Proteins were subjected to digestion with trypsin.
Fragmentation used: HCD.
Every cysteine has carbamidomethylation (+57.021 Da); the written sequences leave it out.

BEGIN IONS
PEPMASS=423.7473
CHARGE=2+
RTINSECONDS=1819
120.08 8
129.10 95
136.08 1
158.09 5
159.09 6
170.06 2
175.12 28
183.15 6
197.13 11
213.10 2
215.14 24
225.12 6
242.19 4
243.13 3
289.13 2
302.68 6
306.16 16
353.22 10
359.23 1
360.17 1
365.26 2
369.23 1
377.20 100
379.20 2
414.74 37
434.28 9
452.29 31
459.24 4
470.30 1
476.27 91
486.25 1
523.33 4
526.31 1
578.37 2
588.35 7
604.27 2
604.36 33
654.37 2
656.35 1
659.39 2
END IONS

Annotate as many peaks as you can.
y1-NH3 = 158.09, y1 = 175.12, a2 = 215.14, b2-H2O = 225.12, internal-LK = 242.19, b2 = 243.13, y2-NH3 = 289.13, y5++ = 302.68, y2 = 306.16, b3-H2O = 353.22, y6++ = 359.23, y3-NH3 = 360.17, y3 = 377.20, parent-H2O++ = 414.74, b4-H2O = 452.29, y4-NH3 = 459.24, b4 = 470.30, y4 = 476.27, b5-H2O = 523.33, y5 = 604.36, b6-H2O = 654.37

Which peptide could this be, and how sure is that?
ELKVAMR (confidence 0.99)